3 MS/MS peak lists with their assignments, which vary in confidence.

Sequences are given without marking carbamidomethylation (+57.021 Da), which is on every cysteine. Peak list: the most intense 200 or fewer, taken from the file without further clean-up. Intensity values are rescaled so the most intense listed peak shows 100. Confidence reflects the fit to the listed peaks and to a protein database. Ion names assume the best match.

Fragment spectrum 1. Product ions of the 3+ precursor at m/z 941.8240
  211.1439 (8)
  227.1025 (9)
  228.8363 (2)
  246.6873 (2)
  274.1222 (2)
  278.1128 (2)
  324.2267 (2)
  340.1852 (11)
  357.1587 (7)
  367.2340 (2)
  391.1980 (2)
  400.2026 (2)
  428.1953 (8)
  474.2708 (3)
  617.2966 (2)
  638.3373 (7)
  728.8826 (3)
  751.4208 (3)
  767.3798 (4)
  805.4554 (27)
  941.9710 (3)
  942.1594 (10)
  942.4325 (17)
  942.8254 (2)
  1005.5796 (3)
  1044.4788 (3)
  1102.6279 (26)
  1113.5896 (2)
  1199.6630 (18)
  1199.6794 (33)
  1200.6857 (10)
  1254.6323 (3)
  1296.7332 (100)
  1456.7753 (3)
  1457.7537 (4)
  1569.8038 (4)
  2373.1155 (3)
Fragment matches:
m/z 1296.7332: y12
m/z 1199.6794: y11
m/z 805.4554: y7
m/z 1102.6279: y10
m/z 340.1852: PEL internal
m/z 1200.6857: y11 13C
m/z 227.1025: PE internal
m/z 428.1953: PVCA internal
m/z 211.1439: LP internal
m/z 357.1587: b3-H2O
m/z 638.3373: PVCAPI internal
m/z 1456.7753: y13
m/z 1005.5796: y9
m/z 1254.6323: b11
m/z 1044.4788: b9
m/z 728.8826: y13 2+
m/z 274.1222: IC internal
m/z 617.2966: b5
m/z 324.2267: PII internal
m/z 278.1128: b2
Leading candidate: W[Trp->Kynurenin]SPELPVCAPIICPPPSIPTFATLR (0.40)
Measured neutral mass: 2822.450 Da

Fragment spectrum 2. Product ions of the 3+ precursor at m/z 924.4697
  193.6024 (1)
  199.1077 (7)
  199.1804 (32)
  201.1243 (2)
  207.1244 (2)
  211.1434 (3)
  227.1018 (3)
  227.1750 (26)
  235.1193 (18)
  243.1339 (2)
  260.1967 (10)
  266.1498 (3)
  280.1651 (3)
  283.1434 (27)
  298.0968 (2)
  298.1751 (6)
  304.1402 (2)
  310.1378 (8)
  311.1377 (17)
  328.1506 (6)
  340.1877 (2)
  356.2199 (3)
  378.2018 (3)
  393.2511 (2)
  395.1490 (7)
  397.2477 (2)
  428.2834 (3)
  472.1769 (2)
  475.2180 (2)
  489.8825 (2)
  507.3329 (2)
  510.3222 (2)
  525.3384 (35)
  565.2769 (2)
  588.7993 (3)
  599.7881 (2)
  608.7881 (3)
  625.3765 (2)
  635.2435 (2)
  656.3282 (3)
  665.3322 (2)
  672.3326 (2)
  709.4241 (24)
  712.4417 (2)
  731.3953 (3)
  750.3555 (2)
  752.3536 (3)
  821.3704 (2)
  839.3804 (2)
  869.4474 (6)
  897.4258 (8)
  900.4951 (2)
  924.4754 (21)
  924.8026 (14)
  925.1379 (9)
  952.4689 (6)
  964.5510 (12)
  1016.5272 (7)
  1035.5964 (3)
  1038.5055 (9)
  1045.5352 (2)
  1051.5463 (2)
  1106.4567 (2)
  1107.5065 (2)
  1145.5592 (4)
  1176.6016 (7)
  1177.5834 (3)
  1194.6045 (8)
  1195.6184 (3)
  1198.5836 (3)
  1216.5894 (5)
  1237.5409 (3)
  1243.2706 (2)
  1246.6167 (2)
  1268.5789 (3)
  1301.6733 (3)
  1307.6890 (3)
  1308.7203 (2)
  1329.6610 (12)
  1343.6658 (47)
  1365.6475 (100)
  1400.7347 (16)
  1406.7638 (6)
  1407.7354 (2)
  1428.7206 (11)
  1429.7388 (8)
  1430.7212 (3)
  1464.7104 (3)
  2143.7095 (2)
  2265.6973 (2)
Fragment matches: no ion series assigned
Leading candidate: none found
Measured neutral mass: 2770.387 Da

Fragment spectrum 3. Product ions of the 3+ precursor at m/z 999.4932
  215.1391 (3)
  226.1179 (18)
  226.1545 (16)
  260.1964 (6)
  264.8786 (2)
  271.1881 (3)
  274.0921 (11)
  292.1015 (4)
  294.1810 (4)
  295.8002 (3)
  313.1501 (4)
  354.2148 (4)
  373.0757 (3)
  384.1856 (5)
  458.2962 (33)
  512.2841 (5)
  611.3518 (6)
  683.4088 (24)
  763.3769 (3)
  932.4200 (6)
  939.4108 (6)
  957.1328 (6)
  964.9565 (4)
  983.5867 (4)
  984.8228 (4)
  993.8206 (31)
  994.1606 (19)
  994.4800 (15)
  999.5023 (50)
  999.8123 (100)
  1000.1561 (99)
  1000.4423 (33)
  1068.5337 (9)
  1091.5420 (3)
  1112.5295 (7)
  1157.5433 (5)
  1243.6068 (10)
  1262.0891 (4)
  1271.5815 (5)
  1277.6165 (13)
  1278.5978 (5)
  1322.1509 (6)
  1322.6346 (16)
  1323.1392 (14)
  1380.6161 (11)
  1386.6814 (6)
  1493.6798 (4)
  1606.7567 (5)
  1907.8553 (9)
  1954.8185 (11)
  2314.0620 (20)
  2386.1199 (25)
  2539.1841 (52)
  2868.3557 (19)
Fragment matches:
m/z 2539.1841: b24
m/z 458.2962: y4
m/z 993.8206: precursor-NH3 3+
m/z 2386.1199: y22
m/z 683.4088: y6
m/z 2314.0620: b22
m/z 994.1606: precursor-NH3 3+ 13C
m/z 2868.3557: y27
m/z 226.1179: PQ internal
m/z 226.1545: b2
m/z 1277.6165: b13
m/z 1380.6161: y12
m/z 1068.5337: y20 2+
m/z 611.3518: b6
m/z 260.1964: y2
m/z 1322.1509: y25 2+
m/z 1157.5433: b22 2+
m/z 384.1856: PQSA internal
m/z 1278.5978: y24 2+
m/z 512.2841: b5
m/z 1606.7567: y14
m/z 1493.6798: y13
m/z 354.2148: b3
m/z 313.1501: PQS internal
m/z 1091.5420: y10
m/z 215.1391: TI internal
Leading candidate: KPQSAVYSTGSNGILLCEAEGEPQPTIK plus a sodium ion in place of a proton (+21.982 Da), site not determined (0.90)
Protein match: Neural cell adhesion molecule L1-like protein (CHL1, O00533); Measured neutral mass: 2995.458 Da

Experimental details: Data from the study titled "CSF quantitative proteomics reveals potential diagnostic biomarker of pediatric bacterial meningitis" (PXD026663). Species of origin: Homo sapiens. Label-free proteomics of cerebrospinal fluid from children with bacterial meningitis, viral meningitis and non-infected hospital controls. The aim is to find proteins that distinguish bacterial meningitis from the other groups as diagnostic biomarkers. Digestion: trypsin. Spectrometer: Q Exactive. These are deconvoluted peaks, so an ion of higher charge, the precursor included, can appear at its 1+ m/z.